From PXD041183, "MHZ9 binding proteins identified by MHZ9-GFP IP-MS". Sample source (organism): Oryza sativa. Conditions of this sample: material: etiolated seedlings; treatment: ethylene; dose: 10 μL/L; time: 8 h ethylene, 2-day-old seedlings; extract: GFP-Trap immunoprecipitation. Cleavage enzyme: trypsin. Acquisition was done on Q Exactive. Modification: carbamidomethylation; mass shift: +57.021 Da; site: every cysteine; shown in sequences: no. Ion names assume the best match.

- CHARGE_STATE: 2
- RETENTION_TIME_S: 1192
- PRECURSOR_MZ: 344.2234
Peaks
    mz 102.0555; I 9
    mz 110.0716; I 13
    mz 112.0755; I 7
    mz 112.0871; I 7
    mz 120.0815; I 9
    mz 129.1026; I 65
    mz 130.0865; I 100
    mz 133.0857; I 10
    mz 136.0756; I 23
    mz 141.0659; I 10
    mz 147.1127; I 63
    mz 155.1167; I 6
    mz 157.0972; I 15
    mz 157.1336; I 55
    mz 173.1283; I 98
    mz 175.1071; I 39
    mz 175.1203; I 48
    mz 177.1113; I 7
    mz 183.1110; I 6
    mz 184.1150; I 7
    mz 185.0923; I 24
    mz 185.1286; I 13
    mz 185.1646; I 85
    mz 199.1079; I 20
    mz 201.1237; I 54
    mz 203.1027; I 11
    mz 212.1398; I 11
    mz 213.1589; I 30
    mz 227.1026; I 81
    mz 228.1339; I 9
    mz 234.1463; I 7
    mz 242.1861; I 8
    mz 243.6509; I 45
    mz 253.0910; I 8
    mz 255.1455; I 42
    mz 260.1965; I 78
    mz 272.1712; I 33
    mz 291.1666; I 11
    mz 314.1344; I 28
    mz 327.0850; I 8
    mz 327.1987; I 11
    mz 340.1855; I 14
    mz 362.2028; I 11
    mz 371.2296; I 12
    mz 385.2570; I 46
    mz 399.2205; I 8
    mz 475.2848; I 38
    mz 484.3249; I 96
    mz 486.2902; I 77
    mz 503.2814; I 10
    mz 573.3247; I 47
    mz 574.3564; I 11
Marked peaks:
- 129.1026: y1-18
- 130.0865: y1-17
- 147.1127: y1
- 185.1646: a2
- 213.1589: b2
- 234.1463: y2
- 291.1666: y3
- 362.2028: y4
- 475.2848: y5
- 574.3564: y6
Potential peptides: {"LVLAGSK": "low", "LVIAGSK": "low"}
Neutral mass: 686.432 Da